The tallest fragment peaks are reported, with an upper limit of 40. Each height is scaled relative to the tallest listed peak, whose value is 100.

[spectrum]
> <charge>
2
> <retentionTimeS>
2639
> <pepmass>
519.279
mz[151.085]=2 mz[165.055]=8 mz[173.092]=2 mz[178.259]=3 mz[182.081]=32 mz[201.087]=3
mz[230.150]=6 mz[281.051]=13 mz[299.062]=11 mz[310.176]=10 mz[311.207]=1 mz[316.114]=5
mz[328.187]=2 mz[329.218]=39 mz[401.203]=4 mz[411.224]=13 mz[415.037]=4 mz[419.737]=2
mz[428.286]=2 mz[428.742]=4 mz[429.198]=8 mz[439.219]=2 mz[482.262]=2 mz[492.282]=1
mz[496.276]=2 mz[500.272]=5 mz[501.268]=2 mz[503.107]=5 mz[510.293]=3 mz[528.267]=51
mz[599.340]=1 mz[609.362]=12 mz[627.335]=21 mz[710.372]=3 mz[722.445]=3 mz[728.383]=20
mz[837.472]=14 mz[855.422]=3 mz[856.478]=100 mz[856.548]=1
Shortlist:
1. AEDLVVTKY (0.99)
Mods: none | Theoretical neutral mass: 1036.5441 Da | Protein: Proliferation-associated protein 2G4 (PA2G4, Q9UQ80) | Position in protein: 13-21 | Residues the ladder does not order: A1-E2
Identified fragments:
- y1, 182.08
- y2, 310.18
- y3, 411.22
- y4, 510.29
- y5, 609.36
- y6, 722.45
- y7, 837.47
- b2, 201.09
- b3, 316.11
- b4, 429.20
- b5, 528.27
- b6, 627.34
- b7, 728.38
- b8, 856.48
- b8++, 428.74
- y4-H2O, 492.28
- b7-H2O, 710.37
- b8-H2O++, 419.74
- a2, 173.09
- a4, 401.20
- a5, 500.27
- a6, 599.34
- internal-TK, 230.15
- internal-VTK-H2O, 311.21
- internal-DLV, 328.19
- internal-VTK, 329.22
- internal-VVTK, 428.29

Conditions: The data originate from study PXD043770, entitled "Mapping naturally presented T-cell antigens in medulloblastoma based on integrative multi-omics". The sample originates from Homo sapiens. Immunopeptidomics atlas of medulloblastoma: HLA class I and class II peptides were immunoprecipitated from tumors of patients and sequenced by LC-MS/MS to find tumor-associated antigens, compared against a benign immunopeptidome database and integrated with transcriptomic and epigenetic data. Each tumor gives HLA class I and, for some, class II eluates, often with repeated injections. Tissue lysed in CHAPS buffer; HLA-I (W6/32) and HLA-II (Tü39/L243) immunoaffinity purification, TFA elution, ultrafiltration; some ZipTip C18 desalted, others direct injection; label-free DDA on Orbitrap Fusion Lumos. Recorded for this sample: material: brain tumor tissue; clinical group: medulloblastoma; extract: HLA class I immunoprecipitation (W6/32). Prep note: protease digestion skipped. The peptide ions were fragmented by CID; the mass spectrometer was Orbitrap Fusion Lumos.